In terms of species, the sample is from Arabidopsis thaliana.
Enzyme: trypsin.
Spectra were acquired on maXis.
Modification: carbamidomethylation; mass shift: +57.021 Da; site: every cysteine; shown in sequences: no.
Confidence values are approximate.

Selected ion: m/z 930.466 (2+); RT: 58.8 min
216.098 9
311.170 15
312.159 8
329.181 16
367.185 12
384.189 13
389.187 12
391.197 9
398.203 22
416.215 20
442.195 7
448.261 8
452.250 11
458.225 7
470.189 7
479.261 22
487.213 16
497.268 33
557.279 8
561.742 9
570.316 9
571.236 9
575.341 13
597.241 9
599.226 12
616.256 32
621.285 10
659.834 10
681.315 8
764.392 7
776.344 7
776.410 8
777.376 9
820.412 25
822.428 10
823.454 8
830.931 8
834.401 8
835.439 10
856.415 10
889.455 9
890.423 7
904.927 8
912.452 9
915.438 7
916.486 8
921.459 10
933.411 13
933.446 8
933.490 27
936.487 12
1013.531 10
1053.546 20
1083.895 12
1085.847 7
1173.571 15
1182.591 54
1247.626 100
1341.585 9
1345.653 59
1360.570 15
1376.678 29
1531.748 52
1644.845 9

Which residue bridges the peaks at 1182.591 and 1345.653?
They sit 163.062 apart, and that matches tyrosine (Y) (residue mass 163.063).

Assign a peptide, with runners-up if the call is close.
NTISVYETETFSLIDK (99%)

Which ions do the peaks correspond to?
216.098 is b2, 311.170 is b3-H2O, 312.159 is b3-NH3, 329.181 is b3, 398.203 is b4-H2O, 416.215 is b4, 497.268 is b5-H2O, 575.341 is y5, 823.454 is y7, 890.423 is b8-H2O, 921.459 is precursor-H2O++, 1053.546 is y9, 1182.591 is y10, 1345.653 is y11, 1531.748 is y13, 1644.845 is y14

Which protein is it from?
Eukaryotic translation initiation factor 3 subunit B (TIF3B1, Q9C5Z1), residues 337 to 352 (other genes whose proteins hold it: 4).

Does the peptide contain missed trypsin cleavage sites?
None.